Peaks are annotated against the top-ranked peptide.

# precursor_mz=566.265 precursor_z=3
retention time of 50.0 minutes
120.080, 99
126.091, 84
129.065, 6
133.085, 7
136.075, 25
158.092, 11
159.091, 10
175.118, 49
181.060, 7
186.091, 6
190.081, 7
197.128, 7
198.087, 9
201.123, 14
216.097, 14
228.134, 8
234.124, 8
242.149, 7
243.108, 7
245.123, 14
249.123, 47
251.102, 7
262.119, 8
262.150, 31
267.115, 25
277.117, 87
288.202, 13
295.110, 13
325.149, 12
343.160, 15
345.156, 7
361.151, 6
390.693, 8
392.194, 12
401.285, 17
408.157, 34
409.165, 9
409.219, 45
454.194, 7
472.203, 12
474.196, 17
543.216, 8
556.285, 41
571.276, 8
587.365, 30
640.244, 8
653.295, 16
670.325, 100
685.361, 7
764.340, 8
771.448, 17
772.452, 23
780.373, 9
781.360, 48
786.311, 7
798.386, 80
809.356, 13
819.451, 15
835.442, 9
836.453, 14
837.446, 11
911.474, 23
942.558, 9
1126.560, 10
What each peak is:
y1 175.118
y2 262.150
y3 409.219
y4 556.285
y5 670.325
y6 798.386
y7 911.474
y9 1126.560
b2 277.117
b3 408.157
b6 786.311
y1-NH3 158.092
y2-NH3 245.123
y3-NH3 392.194
y6-H2O 780.373
y6-NH3 781.360
y6-H2O²⁺ 390.693
b5-H2O 640.244
a2 249.123
internal SQ-H2O 198.087
internal SQ 216.097
internal NF-CO 234.124
internal QI 242.149
internal QN 243.108
internal YS 251.102
internal NF 262.119
internal MY-CO 267.115
internal MY 295.110
imm. F 120.080
imm. Y 136.075
Potential peptides:
  FEMYSQIQNFFSR (99%)
Calculated monoisotopic mass: 1695.7715 Da; Share of listed intensity explained: 66%; From protein: Larval serum protein 1 gamma chain (Lsp1gamma, P11997); Protein positions: 384-396; Measured neutral mass: 1695.773 Da; Residues whose order the peaks leave open: F1-E2, S5-Q6

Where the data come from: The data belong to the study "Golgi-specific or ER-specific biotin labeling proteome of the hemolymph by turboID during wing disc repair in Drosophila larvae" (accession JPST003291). Sampled organism(s): Drosophila melanogaster. Conditions of this sample: material: larval hemolymph; genotype: fat body Mgat2-V5-TurboID (Golgi-targeted); treatment: wing disc ablation. The protein sample was treated with trypsin for digestion. Recorded with HCD fragmentation (instrument: Q Exactive).